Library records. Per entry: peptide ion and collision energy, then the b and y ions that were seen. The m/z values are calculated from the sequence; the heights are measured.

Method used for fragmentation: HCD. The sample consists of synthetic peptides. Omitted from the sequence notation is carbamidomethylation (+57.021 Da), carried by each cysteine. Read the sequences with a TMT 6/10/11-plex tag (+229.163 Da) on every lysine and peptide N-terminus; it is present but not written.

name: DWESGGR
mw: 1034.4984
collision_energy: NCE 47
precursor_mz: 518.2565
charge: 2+
ms2:
- mz: 175.119
  intensity: 50
  ion: "y1"
- mz: 232.140
  intensity: 7
  ion: "y2"
- mz: 289.162
  intensity: 11
  ion: "y3"
- mz: 345.197
  intensity: 100
  ion: "b1"
- mz: 376.194
  intensity: 43
  ion: "y4"
- mz: 505.237
  intensity: 9
  ion: "y5"
- mz: 531.276
  intensity: 31
  ion: "b2"
- mz: 660.319
  intensity: 22
  ion: "b3"
- mz: 691.316
  intensity: 37
  ion: "y6"
- mz: 747.351
  intensity: 5
  ion: "b4"
- mz: 804.373
  intensity: 2
  ion: "b5"

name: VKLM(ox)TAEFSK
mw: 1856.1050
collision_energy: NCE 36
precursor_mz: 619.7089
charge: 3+
ms2:
- mz: 232.158
  intensity: 2
  ion: "y2^2+"
- mz: 305.692
  intensity: 3
  ion: "y3^2+"
- mz: 329.239
  intensity: 41
  ion: "b1"
- mz: 343.752
  intensity: 52
  ion: "b2^2+"
- mz: 376.276
  intensity: 52
  ion: "y1"
- mz: 400.294
  intensity: 72
  ion: "b3^2+"
- mz: 456.255
  intensity: 2
  ion: "y6^2+"
- mz: 463.308
  intensity: 83
  ion: "y2"
- mz: 473.812
  intensity: 38
  ion: "b4^2+"
- mz: 524.335
  intensity: 31
  ion: "b5^2+"
- mz: 559.854
  intensity: 29
  ion: "b6^2+"
- mz: 610.376
  intensity: 100
  ion: "y3"
- mz: 624.375
  intensity: 43
  ion: "b7^2+"
- mz: 686.497
  intensity: 5
  ion: "b2"
- mz: 697.910
  intensity: 7
  ion: "b8^2+"
- mz: 739.419
  intensity: 41
  ion: "y4"
- mz: 741.426
  intensity: 7
  ion: "b9^2+"
- mz: 764.944
  intensity: 7
  ion: "y9^2+"
- mz: 799.581
  intensity: 3
  ion: "b3"
- mz: 810.456
  intensity: 47
  ion: "y5"
- mz: 911.504
  intensity: 24
  ion: "y6"

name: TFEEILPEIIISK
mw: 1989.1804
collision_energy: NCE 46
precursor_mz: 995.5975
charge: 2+
ms2:
- mz: 331.218
  intensity: 35
  ion: "b1"
- mz: 376.276
  intensity: 15
  ion: "y1"
- mz: 463.308
  intensity: 24
  ion: "y2"
- mz: 478.286
  intensity: 20
  ion: "b2"
- mz: 576.392
  intensity: 13
  ion: "y3"
- mz: 607.329
  intensity: 59
  ion: "b3"
- mz: 689.476
  intensity: 6
  ion: "y4"
- mz: 736.371
  intensity: 100
  ion: "b4"
- mz: 802.560
  intensity: 2
  ion: "y5"
- mz: 849.456
  intensity: 27
  ion: "b5"
- mz: 962.540
  intensity: 11
  ion: "b6"
- mz: 1028.655
  intensity: 3
  ion: "y7"
- mz: 1188.635
  intensity: 2
  ion: "b8"

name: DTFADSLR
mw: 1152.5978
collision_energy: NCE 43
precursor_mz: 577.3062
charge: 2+
ms2:
- mz: 175.119
  intensity: 100
  ion: "y1"
- mz: 288.203
  intensity: 8
  ion: "y2"
- mz: 345.197
  intensity: 39
  ion: "b1"
- mz: 375.235
  intensity: 96
  ion: "y3"
- mz: 446.245
  intensity: 32
  ion: "b2"
- mz: 490.262
  intensity: 5
  ion: "y4"
- mz: 561.299
  intensity: 6
  ion: "y5"
- mz: 593.313
  intensity: 38
  ion: "b3"
- mz: 664.350
  intensity: 20
  ion: "b4"
- mz: 708.367
  intensity: 5
  ion: "y6"
- mz: 779.377
  intensity: 63
  ion: "b5"
- mz: 809.415
  intensity: 26
  ion: "y7"
- mz: 866.409
  intensity: 14
  ion: "b6"

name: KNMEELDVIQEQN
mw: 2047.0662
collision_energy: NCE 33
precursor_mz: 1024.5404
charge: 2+
ms2:
- mz: 133.061
  intensity: 5
  ion: "y1"
- mz: 261.119
  intensity: 5
  ion: "y2"
- mz: 518.221
  intensity: 2
  ion: "y4"
- mz: 587.428
  intensity: 7
  ion: "b1"
- mz: 602.344
  intensity: 7
  ion: "b6^2+"
- mz: 631.305
  intensity: 1
  ion: "y5"
- mz: 659.857
  intensity: 100
  ion: "b7^2+"
- mz: 709.392
  intensity: 66
  ion: "b8^2+"
- mz: 765.934
  intensity: 27
  ion: "b9^2+"
- mz: 829.963
  intensity: 24
  ion: "b10^2+"
- mz: 832.512
  intensity: 2
  ion: "b3"
- mz: 894.484
  intensity: 14
  ion: "b11^2+"
- mz: 958.514
  intensity: 5
  ion: "b12^2+"
- mz: 961.554
  intensity: 4
  ion: "b4"
- mz: 1090.597
  intensity: 6
  ion: "b5"
- mz: 1203.681
  intensity: 5
  ion: "b6"
- mz: 1318.708
  intensity: 22
  ion: "b7"
- mz: 1417.776
  intensity: 12
  ion: "b8"
- mz: 1530.860
  intensity: 8
  ion: "b9"
- mz: 1658.919
  intensity: 2
  ion: "b10"

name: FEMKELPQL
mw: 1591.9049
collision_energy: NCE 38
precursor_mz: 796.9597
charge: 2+
ms2:
- mz: 260.160
  intensity: 6
  ion: "y2"
- mz: 357.213
  intensity: 32
  ion: "y3"
- mz: 377.239
  intensity: 11
  ion: "b1"
- mz: 497.793
  intensity: 13
  ion: "b4^2+"
- mz: 506.281
  intensity: 15
  ion: "b2"
- mz: 562.315
  intensity: 100
  ion: "b5^2+"
- mz: 618.857
  intensity: 80
  ion: "b6^2+"
- mz: 637.322
  intensity: 7
  ion: "b3"
- mz: 667.383
  intensity: 12
  ion: "b7^2+"
- mz: 731.412
  intensity: 33
  ion: "b8^2+"
- mz: 956.598
  intensity: 4
  ion: "y6"
- mz: 994.580
  intensity: 7
  ion: "b4"
- mz: 1123.622
  intensity: 25
  ion: "b5"
- mz: 1216.681
  intensity: 3
  ion: "y8"
- mz: 1236.706
  intensity: 12
  ion: "b6"

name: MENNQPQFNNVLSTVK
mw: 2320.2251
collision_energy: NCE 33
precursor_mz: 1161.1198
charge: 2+
ms2:
- mz: 361.211
  intensity: 16
  ion: "b1"
- mz: 376.276
  intensity: 61
  ion: "y1"
- mz: 475.344
  intensity: 19
  ion: "y2"
- mz: 490.253
  intensity: 21
  ion: "b2"
- mz: 576.392
  intensity: 21
  ion: "y3"
- mz: 604.296
  intensity: 13
  ion: "b3"
- mz: 663.424
  intensity: 45
  ion: "y4"
- mz: 718.339
  intensity: 28
  ion: "b4"
- mz: 738.425
  intensity: 4
  ion: "y11^2+"
- mz: 776.508
  intensity: 33
  ion: "y5"
- mz: 846.398
  intensity: 100
  ion: "b5"
- mz: 875.576
  intensity: 10
  ion: "y6"
- mz: 943.451
  intensity: 2
  ion: "b6"
- mz: 989.619
  intensity: 9
  ion: "y7"
- mz: 1071.509
  intensity: 16
  ion: "b7"
- mz: 1103.662
  intensity: 13
  ion: "y8"
- mz: 1218.578
  intensity: 7
  ion: "b8"
- mz: 1250.731
  intensity: 11
  ion: "y9"
- mz: 1332.620
  intensity: 5
  ion: "b9"
- mz: 1378.789
  intensity: 2
  ion: "y10"
- mz: 1446.663
  intensity: 4
  ion: "b10"
- mz: 1475.842
  intensity: 35
  ion: "y11"
- mz: 1545.732
  intensity: 7
  ion: "b11"
- mz: 1603.901
  intensity: 2
  ion: "y12"
- mz: 1658.816
  intensity: 4
  ion: "b12"

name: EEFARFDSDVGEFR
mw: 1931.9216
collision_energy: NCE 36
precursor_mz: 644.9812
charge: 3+
ms2:
- mz: 175.119
  intensity: 39
  ion: "y1"
- mz: 322.187
  intensity: 100
  ion: "y2"
- mz: 359.213
  intensity: 12
  ion: "b1"
- mz: 431.735
  intensity: 13
  ion: "b5^2+"
- mz: 451.230
  intensity: 2
  ion: "y3"
- mz: 488.255
  intensity: 29
  ion: "b2"
- mz: 505.269
  intensity: 2
  ion: "b6^2+"
- mz: 508.251
  intensity: 16
  ion: "y4"
- mz: 562.782
  intensity: 42
  ion: "b7^2+"
- mz: 606.298
  intensity: 5
  ion: "b8^2+"
- mz: 607.320
  intensity: 72
  ion: "y5"
- mz: 614.291
  intensity: 2
  ion: "y10^2+"
- mz: 635.324
  intensity: 33
  ion: "b3"
- mz: 663.812
  intensity: 68
  ion: "b9^2+"
- mz: 706.361
  intensity: 18
  ion: "b4"
- mz: 713.346
  intensity: 3
  ion: "b10^2+"
- mz: 722.347
  intensity: 6
  ion: "y6"
- mz: 741.857
  intensity: 18
  ion: "b11^2+"
- mz: 787.865
  intensity: 5
  ion: "y13^2+"
- mz: 806.378
  intensity: 26
  ion: "b12^2+"
- mz: 809.379
  intensity: 31
  ion: "y7"
- mz: 924.406
  intensity: 9
  ion: "y8"
- mz: 1071.474
  intensity: 8
  ion: "y9"

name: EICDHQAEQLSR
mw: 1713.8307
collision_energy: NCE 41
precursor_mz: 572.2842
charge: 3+
ms2:
- mz: 175.119
  intensity: 26
  ion: "y1"
- mz: 262.151
  intensity: 10
  ion: "y2"
- mz: 359.213
  intensity: 36
  ion: "b1"
- mz: 375.235
  intensity: 8
  ion: "y3"
- mz: 442.710
  intensity: 23
  ion: "b5^2+"
- mz: 472.297
  intensity: 26
  ion: "b2"
- mz: 484.749
  intensity: 3
  ion: "y8^2+"
- mz: 503.294
  intensity: 21
  ion: "y4"
- mz: 506.740
  intensity: 20
  ion: "b6^2+"
- mz: 542.263
  intensity: 8
  ion: "y9^2+"
- mz: 606.779
  intensity: 8
  ion: "b8^2+"
- mz: 622.278
  intensity: 2
  ion: "y10^2+"
- mz: 632.328
  intensity: 38
  ion: "b3"
- mz: 670.809
  intensity: 2
  ion: "b9^2+"
- mz: 703.373
  intensity: 57
  ion: "y6"
- mz: 747.354
  intensity: 100
  ion: "b4"
- mz: 831.432
  intensity: 27
  ion: "y7"
- mz: 884.413
  intensity: 9
  ion: "b5"
- mz: 968.491
  intensity: 4
  ion: "y8"
- mz: 1083.518
  intensity: 2
  ion: "y9"
- mz: 1243.548
  intensity: 1
  ion: "y10"

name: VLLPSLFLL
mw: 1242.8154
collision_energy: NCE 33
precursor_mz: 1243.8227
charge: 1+
ms2:
- mz: 245.186
  intensity: 1
  ion: "y2"
- mz: 329.239
  intensity: 37
  ion: "b1"
- mz: 442.323
  intensity: 93
  ion: "b2"
- mz: 555.407
  intensity: 100
  ion: "b3"
- mz: 652.460
  intensity: 3
  ion: "b4"
- mz: 689.423
  intensity: 7
  ion: "y6"
- mz: 739.492
  intensity: 13
  ion: "b5"
- mz: 802.507
  intensity: 2
  ion: "y7"
- mz: 852.576
  intensity: 13
  ion: "b6"
- mz: 999.644
  intensity: 12
  ion: "b7"
- mz: 1112.728
  intensity: 6
  ion: "b8"

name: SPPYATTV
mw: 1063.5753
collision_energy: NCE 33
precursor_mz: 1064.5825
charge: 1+
ms2:
- mz: 219.134
  intensity: 1
  ion: "y2"
- mz: 317.202
  intensity: 31
  ion: "b1"
- mz: 414.255
  intensity: 3
  ion: "b2"
- mz: 651.335
  intensity: 7
  ion: "y6"
- mz: 674.371
  intensity: 15
  ion: "b4"
- mz: 745.408
  intensity: 16
  ion: "b5"
- mz: 748.388
  intensity: 100
  ion: "y7"
- mz: 846.456
  intensity: 9
  ion: "b6"
- mz: 947.504
  intensity: 4
  ion: "b7"

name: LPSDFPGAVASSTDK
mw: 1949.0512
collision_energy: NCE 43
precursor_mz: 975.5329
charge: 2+
ms2:
- mz: 343.254
  intensity: 100
  ion: "b1"
- mz: 376.276
  intensity: 83
  ion: "y1"
- mz: 440.307
  intensity: 4
  ion: "b2"
- mz: 491.303
  intensity: 12
  ion: "y2"
- mz: 527.339
  intensity: 4
  ion: "b3"
- mz: 592.350
  intensity: 9
  ion: "y3"
- mz: 642.366
  intensity: 63
  ion: "b4"
- mz: 679.382
  intensity: 11
  ion: "y4"
- mz: 766.414
  intensity: 15
  ion: "y5"
- mz: 789.434
  intensity: 7
  ion: "b5"
- mz: 837.452
  intensity: 14
  ion: "y6"
- mz: 936.520
  intensity: 5
  ion: "y7"
- mz: 943.509
  intensity: 3
  ion: "b7"
- mz: 1007.557
  intensity: 3
  ion: "y8"
- mz: 1014.546
  intensity: 4
  ion: "b8"
- mz: 1064.578
  intensity: 3
  ion: "y9"
- mz: 1113.614
  intensity: 1
  ion: "b9"
- mz: 1161.631
  intensity: 8
  ion: "y10"
- mz: 1308.700
  intensity: 2
  ion: "y11"